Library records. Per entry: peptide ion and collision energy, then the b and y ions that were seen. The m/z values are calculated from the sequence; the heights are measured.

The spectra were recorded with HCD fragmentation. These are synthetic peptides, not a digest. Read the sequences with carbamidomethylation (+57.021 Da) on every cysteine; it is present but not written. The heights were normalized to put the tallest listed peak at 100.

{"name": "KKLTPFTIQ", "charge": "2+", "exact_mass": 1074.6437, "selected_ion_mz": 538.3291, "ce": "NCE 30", "Mz": [147.0764, 257.1972, 260.1605, 361.2082, 370.2813, 408.7525, 465.2946, 471.3289, 605.3293, 706.3770, 715.4501, 816.4978, 929.5818, 947.5560], "y": [100, 4, 29, 5, 7, 12, 6, 24, 21, 4, 10, 33, 56, 4], "label": ["y1", "b2", "y2", "y3", "b3", "b7 2+", "b8 2+", "b4", "y5", "y6", "b6", "b7", "b8", "y8"]}

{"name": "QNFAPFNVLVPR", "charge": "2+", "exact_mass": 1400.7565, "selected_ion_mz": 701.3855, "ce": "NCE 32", "Mz": [175.1190, 243.1088, 272.1717, 371.2401, 390.1772, 461.2143, 471.2820, 484.3242, 506.8005, 583.3926, 697.4355, 844.5040, 941.5567, 1012.5938, 1159.6622, 1273.7052], "y": [2, 15, 18, 6, 13, 2, 7, 7, 1, 4, 9, 6, 100, 26, 19, 2], "label": ["y1", "b2", "y2", "y3", "b3", "b4", "y8 2+", "y4", "y9 2+", "y5", "y6", "y7", "y8", "y9", "y10", "y11"]}

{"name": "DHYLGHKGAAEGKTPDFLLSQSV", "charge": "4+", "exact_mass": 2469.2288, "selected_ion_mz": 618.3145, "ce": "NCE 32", "Mz": [118.0863, 205.1183, 253.0931, 333.1768, 362.1641, 416.1565, 420.2089, 426.2116, 454.7223, 489.2443, 490.2408, 521.5952, 525.7594, 529.2405, 533.2930, 559.9375, 586.2620, 590.2807, 608.9603, 617.8375, 646.3483, 646.6550, 682.8389, 684.3497, 713.3604, 723.3209, 733.3628, 746.3881, 781.9067, 839.4026, 851.4158, 912.9368, 969.4789, 1026.0209, 1050.5116, 1069.5369], "y": [61, 100, 85, 3, 2, 38, 3, 19, 5, 5, 8, 2, 6, 10, 2, 10, 4, 11, 24, 2, 3, 42, 8, 14, 11, 6, 11, 3, 3, 6, 3, 8, 14, 3, 2, 3], "label": ["y1", "y2", "b2", "y3", "b6 2+", "b3", "y4", "b7 2+", "b8 2+", "b14 3+", "b9 2+", "b15 3+", "b10 2+", "b4", "y5", "b16 3+", "b5", "b11 2+", "b17 3+", "y11 2+", "y12 2+", "b18 3+", "b13 2+", "b19 3+", "b20 3+", "b6", "b14 2+", "y14 2+", "y15 2+", "b16 2+", "b7", "b17 2+", "b18 2+", "b19 2+", "b10", "b20 2+"]}

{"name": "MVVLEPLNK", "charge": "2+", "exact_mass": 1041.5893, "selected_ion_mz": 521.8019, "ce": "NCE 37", "Mz": [147.1128, 231.1162, 261.1557, 330.1846, 357.2133, 374.2398, 471.2926, 600.3351, 713.4192, 812.4876, 911.5560], "y": [3, 49, 31, 7, 2, 7, 100, 15, 19, 26, 4], "label": ["y1", "b2", "y2", "b3", "y6 2+", "y3", "y4", "y5", "y6", "y7", "y8"]}

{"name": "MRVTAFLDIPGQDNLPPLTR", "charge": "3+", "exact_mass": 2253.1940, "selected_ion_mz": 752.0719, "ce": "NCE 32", "Mz": [175.1190, 243.6554, 276.1666, 292.1818, 353.6889, 389.2507, 410.2309, 467.7444, 486.3035, 559.3021, 583.3562, 604.3251, 660.8671, 696.4403, 706.3705, 779.8878, 810.4832, 819.4545, 836.4298, 925.5101, 933.4825, 934.4815, 1047.5656, 1053.5687, 1110.5902, 1201.6398, 1207.6429, 1671.8523], "y": [5, 1, 4, 15, 1, 1, 2, 4, 11, 4, 83, 44, 2, 8, 12, 2, 14, 5, 3, 13, 2, 100, 39, 3, 10, 2, 31, 2], "label": ["y1", "y4 2+", "y2", "y5 2+", "b6 2+", "y3", "b7 2+", "b8 2+", "y4", "b5", "y5", "y11 2+", "y12 2+", "y6", "b6", "b14 2+", "y7", "b7", "b15 2+", "y8", "b17 2+", "b8", "b9", "y9", "y10", "b11", "y11", "b15"]}